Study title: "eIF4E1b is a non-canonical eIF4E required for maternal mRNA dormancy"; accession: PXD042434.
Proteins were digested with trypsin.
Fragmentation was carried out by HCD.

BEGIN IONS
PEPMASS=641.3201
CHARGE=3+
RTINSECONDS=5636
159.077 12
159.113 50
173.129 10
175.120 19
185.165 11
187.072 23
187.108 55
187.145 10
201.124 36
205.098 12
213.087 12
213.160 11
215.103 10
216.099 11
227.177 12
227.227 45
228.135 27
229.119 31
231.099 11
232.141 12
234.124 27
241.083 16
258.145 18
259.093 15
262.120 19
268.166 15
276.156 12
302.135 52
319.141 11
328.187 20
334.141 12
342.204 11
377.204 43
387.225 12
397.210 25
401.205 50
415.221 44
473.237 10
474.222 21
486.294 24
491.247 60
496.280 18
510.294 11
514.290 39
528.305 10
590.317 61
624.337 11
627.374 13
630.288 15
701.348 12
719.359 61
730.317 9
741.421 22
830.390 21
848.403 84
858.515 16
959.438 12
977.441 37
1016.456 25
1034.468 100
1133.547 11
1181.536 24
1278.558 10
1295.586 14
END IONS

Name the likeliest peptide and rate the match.
VSVDIINFGEEEVNTEK [0.99]

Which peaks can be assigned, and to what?
159.077 is int. GE-CO, 159.113 is a2, 187.072 is int. GE, 187.108 is b2, 201.124 is int. DI-CO, 205.098 is int. FG, 213.087 is int. TE-H2O, 215.103 is int. VD, 216.099 is int. NT, 227.177 is int. II, 228.135 is int. IN, 229.119 is int. DI, 231.099 is int. TE, 234.124 is int. NF-CO, 241.083 is int. EE-H2O, 258.145 is y2-H2O, 259.093 is int. EE, 262.120 is int. NF, 268.166 is b3-H2O, 276.156 is y2, 302.135 is int. SVD, 319.141 is int. NFG, 328.187 is int. VDI, 334.141 is int. FGE, 342.204 is int. DII, 377.204 is y3, 401.205 is b4, 415.221 is int. SVDI, 473.237 is y4-H2O, 474.222 is y4-NH3, 486.294 is a5, 491.247 is y4, 496.280 is b5-H2O, 514.290 is b5, 590.317 is y5, 627.374 is b6, 701.348 is y6-H2O, 719.359 is y6, 741.421 is b7, 830.390 is y7-H2O, 848.403 is y7, 959.438 is y8-H2O, 977.441 is y8, 1016.456 is y9-H2O, 1034.468 is y9, 1181.536 is y10, 1278.558 is y11-NH3, 1295.586 is y11

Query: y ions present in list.
y2, y3, y4, y5, y6, y7, y8, y9, y10 and y11.

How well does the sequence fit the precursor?
The calculated m/z comes out at 641.3178, for an error of +3.5 ppm.

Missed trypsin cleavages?
No site was missed.